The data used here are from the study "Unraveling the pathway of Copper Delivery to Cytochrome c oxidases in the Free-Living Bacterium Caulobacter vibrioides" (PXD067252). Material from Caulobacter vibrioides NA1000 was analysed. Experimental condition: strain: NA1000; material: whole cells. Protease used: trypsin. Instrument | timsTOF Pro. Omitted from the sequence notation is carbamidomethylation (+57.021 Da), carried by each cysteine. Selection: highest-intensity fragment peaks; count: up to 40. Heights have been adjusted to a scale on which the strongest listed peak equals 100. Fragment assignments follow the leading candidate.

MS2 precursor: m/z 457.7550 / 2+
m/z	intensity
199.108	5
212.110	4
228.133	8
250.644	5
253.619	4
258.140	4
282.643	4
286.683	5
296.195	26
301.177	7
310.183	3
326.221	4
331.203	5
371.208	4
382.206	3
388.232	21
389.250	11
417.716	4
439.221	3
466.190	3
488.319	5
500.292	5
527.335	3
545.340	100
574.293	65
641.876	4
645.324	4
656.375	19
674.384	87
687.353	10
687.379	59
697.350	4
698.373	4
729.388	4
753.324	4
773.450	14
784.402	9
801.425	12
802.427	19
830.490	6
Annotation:
b2 228.133
y3 331.203
y4-17 371.208
y4 388.232
b4-17 439.221
y6 574.293
y7 687.379
y8-17 784.402
y8 801.425
Ranked matches: {"LNIDAGGVR": 0.99}
Chemical formula: C38H67N13O13; Theoretical neutral mass: 913.4981 Da; Explained intensity: 33%; Bond coverage: 5 of 8; Observed mass: 913.495 Da; Order taken from the database: D4-A5, G7-R9